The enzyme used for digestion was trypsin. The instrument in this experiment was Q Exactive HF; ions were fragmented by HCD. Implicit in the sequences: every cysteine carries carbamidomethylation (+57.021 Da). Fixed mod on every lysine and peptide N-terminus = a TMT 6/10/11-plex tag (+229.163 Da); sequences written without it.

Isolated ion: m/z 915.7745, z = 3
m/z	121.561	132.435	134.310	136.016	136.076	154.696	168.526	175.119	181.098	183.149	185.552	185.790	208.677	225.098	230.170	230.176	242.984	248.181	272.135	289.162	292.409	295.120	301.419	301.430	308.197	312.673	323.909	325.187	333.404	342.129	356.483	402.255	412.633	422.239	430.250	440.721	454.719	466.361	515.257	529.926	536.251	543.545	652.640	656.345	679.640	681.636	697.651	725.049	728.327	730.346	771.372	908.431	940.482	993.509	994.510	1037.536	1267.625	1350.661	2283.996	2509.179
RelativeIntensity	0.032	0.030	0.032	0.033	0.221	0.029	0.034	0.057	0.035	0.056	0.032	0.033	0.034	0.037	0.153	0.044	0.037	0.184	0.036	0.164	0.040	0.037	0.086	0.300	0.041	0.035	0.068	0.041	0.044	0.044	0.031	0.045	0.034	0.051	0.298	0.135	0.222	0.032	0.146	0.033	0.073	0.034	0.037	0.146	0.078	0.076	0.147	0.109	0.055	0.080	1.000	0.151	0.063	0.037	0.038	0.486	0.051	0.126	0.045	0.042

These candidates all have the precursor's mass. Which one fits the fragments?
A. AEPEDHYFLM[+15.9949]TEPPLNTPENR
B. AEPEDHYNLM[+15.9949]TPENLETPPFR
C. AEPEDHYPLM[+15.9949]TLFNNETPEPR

The answer is A. b and y ion matches: 13 for A, 7 for B and 7 for C.

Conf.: near certain, 99%
Explained peaks: 771.372: b5; 1037.536: y9; 430.250: b2; 454.719: b6²⁺; 136.076: imm Y; 289.162: y2; 230.170: tag ion; 908.431: b6; 515.257: y4; 656.345: b4; 1350.661: y12-CH4SO; 730.346: y6; 536.251: b7²⁺; 940.482: y8; 175.119: y1; 1267.625: y11; 422.239: internal-PPLN; 402.255: a2; 342.129: internal-PED; 308.197: internal-PPL; 325.187: internal-PLN; 272.135: y2-NH3